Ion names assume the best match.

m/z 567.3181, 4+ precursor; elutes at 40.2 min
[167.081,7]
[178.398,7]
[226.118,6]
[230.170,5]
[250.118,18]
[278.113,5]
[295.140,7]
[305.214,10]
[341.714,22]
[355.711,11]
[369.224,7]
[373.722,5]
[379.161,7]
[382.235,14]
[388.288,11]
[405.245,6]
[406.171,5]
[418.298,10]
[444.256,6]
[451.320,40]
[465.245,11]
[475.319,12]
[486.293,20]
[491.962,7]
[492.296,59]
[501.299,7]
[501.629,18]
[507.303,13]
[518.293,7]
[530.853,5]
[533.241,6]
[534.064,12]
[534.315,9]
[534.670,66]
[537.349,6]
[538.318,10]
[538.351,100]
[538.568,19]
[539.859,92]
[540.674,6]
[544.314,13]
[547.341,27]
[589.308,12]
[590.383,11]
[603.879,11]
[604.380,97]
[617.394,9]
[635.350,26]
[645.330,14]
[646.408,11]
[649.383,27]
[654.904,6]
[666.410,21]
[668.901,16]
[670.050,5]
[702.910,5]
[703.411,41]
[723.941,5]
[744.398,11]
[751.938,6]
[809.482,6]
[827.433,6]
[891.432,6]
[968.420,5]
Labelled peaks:
451.320,y1 +K[+304.2071]
538.351,y2 +S
666.410,y3 +Q
382.235,y4++ +P
418.298,b1 +[+304.2071]-I
547.341,b2 +E
646.408,b3 +V
539.859,b4++ +K[+304.2071]
604.380,b5++ +E
668.901,b6++ +E
649.383,y3-NH3
373.722,y4-NH3++
530.853,b4-H2O++
703.411,b7-H3PO4++
751.938,b8-H3PO4++
226.118,int PQ
305.214,intact tag
Best match: [+304.2071]-IEVK[+304.2071]EES[+79.9663]PQSK[+304.2071]
Conf.: very high
Formula: C78[13C]21H168N17[15N]6O33P; Precursor mass error: -0.3 ppm; Matched intensity: 48%; Bond coverage: 10 of 10; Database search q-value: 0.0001; From protein: Protein 4.1 (EPB41, P11171); Measured neutral mass: 2265.243 Da; Order not fixed by the main ion series: none

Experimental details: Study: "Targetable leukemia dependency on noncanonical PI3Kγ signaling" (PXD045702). Organism(s): Homo sapiens. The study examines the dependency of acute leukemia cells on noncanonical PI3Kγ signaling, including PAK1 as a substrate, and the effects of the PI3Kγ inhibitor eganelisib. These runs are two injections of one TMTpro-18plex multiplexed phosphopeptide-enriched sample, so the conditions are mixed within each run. Cleavage enzyme: trypsin. For these measurements the instrument was Orbitrap Fusion Lumos and fragmentation was done by HCD.